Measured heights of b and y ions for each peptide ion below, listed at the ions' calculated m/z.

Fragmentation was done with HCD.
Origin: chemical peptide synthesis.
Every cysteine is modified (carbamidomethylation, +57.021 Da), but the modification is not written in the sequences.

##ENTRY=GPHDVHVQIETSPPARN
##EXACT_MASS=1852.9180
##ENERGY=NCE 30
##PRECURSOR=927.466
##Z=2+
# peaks
292.140 / 38 [b3]
407.167 / 100 [b4]
506.236 / 56 [b5]
554.305 / 46 [y5]
641.337 / 17 [y6]
643.295 / 42 [b6]
674.852 / 15 [y12++]
742.363 / 67 [b7]
742.384 / 67 [y7]
850.429 / 10 [y15++]
870.422 / 25 [b8]
871.427 / 27 [y8]

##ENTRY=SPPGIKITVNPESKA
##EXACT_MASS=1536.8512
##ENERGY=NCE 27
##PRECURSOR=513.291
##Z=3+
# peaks
185.092 / 17 [b2]
218.150 / 1 [y2]
266.142 / 4 [y5++]
282.145 / 2 [b3]
305.182 / 4 [y3]
323.164 / 1 [y6++]
434.225 / 1 [y4]
504.298 / 2 [b10++]
531.277 / 12 [y5]
543.811 / 1 [y10++]
600.353 / 1 [y11++]
617.346 / 1 [b12++]
628.864 / 6 [y12++]
645.320 / 4 [y6]
660.862 / 1 [b13++]
677.390 / 100 [y13++]
725.917 / 1 [y14++]
744.389 / 1 [y7]
794.477 / 1 [b8]
845.436 / 3 [y8]
893.545 / 2 [b9]
958.520 / 2 [y9]
1007.588 / 1 [b10]
1086.615 / 1 [y10]

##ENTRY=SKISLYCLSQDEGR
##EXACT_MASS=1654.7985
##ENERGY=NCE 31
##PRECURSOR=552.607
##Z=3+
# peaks
175.119 / 3 [y1]
181.095 / 4 [y3++]
216.134 / 14 [b2]
232.140 / 13 [y2]
302.638 / 2 [y5++]
329.218 / 7 [b3]
346.154 / 4 [y6++]
346.703 / 2 [b6++]
361.183 / 22 [y3]
416.250 / 5 [b4]
426.718 / 3 [b7++]
476.210 / 36 [y4]
482.711 / 4 [y8++]
526.776 / 1 [b9++]
529.334 / 15 [b5]
564.243 / 1 [y9++]
604.269 / 36 [y5]
691.301 / 100 [y6]
692.398 / 15 [b6]
804.385 / 37 [y7]
852.428 / 22 [b7]
964.415 / 11 [y8]
1127.479 / 1 [y9]

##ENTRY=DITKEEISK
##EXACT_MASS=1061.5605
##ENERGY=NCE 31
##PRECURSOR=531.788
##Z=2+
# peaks
147.113 / 17 [y1]
229.118 / 28 [b2]
234.145 / 31 [y2]
330.166 / 6 [b3]
347.229 / 11 [y3]
367.208 / 4 [y6++]
417.732 / 55 [y7++]
458.261 / 3 [b4]
474.274 / 16 [y8++]
476.271 / 9 [y4]
587.304 / 13 [b5]
605.314 / 35 [y5]
716.346 / 18 [b6]
733.409 / 34 [y6]
829.430 / 9 [b7]
834.457 / 100 [y7]
916.462 / 3 [b8]

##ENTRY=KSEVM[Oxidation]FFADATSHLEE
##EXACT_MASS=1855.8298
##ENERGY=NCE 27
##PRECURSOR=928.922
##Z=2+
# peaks
148.060 / 13 [y1]
277.103 / 8 [y2]
390.187 / 9 [y3]
444.245 / 10 [b4]
527.246 / 13 [y4]
614.278 / 7 [y5]
734.332 / 71 [b13++]
738.349 / 21 [b6]
786.363 / 14 [y7]
790.874 / 72 [b14++]
855.396 / 100 [b15++]
885.417 / 11 [b7]
972.427 / 13 [y9]
1071.482 / 11 [b9]
1266.564 / 10 [y11]
1330.598 / 12 [b12]